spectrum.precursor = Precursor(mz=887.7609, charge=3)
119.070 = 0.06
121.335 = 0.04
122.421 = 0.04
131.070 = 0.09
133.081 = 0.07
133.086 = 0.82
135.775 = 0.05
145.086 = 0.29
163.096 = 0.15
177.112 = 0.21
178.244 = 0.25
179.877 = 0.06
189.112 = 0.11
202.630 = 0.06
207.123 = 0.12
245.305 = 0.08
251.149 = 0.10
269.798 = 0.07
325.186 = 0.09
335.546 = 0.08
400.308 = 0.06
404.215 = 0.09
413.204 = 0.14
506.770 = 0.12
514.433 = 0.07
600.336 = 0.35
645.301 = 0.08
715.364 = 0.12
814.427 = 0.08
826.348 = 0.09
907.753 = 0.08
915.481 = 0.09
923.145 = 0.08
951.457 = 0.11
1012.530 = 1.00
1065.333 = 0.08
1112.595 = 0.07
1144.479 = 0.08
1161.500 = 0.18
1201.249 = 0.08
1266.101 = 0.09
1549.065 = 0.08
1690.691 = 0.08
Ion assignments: y3+ +QEK = 404.215, y5+ +PV = 600.336, y6+ +D = 715.364, y7+ +V = 814.427, y8+ +T = 915.481, y9+ +P = 1012.530, y9++ = 506.770, b4-H2O+ = 413.204, b12-H2O+ = 1161.500, internal PVQ = 325.186
Peptide call: LSETGNSTSNSTLEEVPTVDPVQEK
Confidence in the match: 90%
Modifications: none
Formula: C110H181N29O47
Theoretical neutral mass: 2660.2665 Da
Matched intensity: 37%
Bond coverage: 6 of 24
Neutral mass: 2660.261 Da

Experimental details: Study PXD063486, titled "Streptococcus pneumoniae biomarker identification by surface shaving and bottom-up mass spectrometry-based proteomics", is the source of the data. Origin (species): Streptococcus pneumoniae. Recorded for this sample: strain: CCUG 17113; material: intact cells (surface-shaved peptides); medium: Columbia agar with 5% horse blood; time: 18 h (stationary phase); extract: trypsin surface shaving; method: Orbitrap Fusion Lumos, DDA. The proteins were cleaved with trypsin.